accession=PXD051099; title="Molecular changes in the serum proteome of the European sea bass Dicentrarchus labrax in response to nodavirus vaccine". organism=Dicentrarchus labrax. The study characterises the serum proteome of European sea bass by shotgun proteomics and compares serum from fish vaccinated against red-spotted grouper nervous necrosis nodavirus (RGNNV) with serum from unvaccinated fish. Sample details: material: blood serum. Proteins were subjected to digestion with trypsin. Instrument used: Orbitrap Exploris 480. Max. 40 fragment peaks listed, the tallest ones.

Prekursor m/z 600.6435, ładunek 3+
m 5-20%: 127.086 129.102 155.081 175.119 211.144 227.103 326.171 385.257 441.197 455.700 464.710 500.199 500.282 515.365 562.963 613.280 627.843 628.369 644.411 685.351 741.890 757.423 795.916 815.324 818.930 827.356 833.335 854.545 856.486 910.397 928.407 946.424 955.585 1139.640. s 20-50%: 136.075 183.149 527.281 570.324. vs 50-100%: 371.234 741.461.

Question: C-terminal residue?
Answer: Arginine, i.e. R.

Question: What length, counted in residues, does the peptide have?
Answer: It has 16 residues.

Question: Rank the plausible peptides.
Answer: YGPLDDPSVVEKDLPR, 0.99

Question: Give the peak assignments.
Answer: 136.075 = immonium Y, 175.119 = y1, 326.171 = int PLD, 385.257 = y3, 441.197 = int PLDD, 500.282 = y4, 527.281 = y14(3+), 570.324 = y10(2+), 627.843 = y11(2+), 628.369 = y5, 685.351 = y12(2+), 741.890 = y13(2+), 757.423 = y6, 818.930 = y15(2+), 827.356 = b8-H2O, 856.486 = y7, 1139.640 = y10
Further peaks fit a co-eluting peptide: LPGSEEMTTLPEVLKR (3+, m/z 600.66): 211.144 = b2, 515.365 = y4, 613.280 = b6, 644.411 = y5, 741.461 = y6, 854.545 = y7, 946.424 = b9